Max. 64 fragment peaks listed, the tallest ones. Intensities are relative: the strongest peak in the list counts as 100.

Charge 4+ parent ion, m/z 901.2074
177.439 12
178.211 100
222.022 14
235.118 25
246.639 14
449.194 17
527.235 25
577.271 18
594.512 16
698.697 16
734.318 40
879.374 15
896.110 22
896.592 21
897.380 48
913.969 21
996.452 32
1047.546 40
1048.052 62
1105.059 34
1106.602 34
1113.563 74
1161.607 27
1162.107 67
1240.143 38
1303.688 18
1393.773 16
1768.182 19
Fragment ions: 1113.56 -> y10, 913.97 -> y16^2, 1047.55 -> y19^2, 698.70 -> y19^3, 1105.06 -> y20^2, 1161.61 -> y21^2, 1303.69 -> y25^2, 235.12 -> b2, 734.32 -> b8, 897.38 -> b9, 449.19 -> b9^2, 996.45 -> b10, 527.24 -> b11^2, 879.37 -> b9-H2O, 1048.05 -> y19^2+i, 1162.11 -> y21^2+i
Top hit: HPGGGVDNYVGAGVIDPVAALTWEIPDGPEKAPFR (very likely)
Elemental formula: C164H245N43O49; Monoisotopic mass: 3600.8001 Da; Precursor error: +0.1 ppm; Intensity explained: 64%; Cleavages seen: 10 of 34; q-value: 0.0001; Protein match: Mycosin-1 (mycP1, A0QNL1); Location: 369-403

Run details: Sample: Mycolicibacterium smegmatis. Sample conditions: material: cells; genotype: ApeB-FLAG; treatment: anhydrotetracycline induction; dose: 10 ng/mL anhydrotetracycline; time: stationary phase (24 h); medium: Middlebrook 7H9 with 0.2% glycerol and 0.05% Tween 80; extract: anti-FLAG immunoprecipitation eluate. Digestion enzyme: trypsin. Instrument used: Orbitrap Fusion Lumos. Fragmentation used: HCD.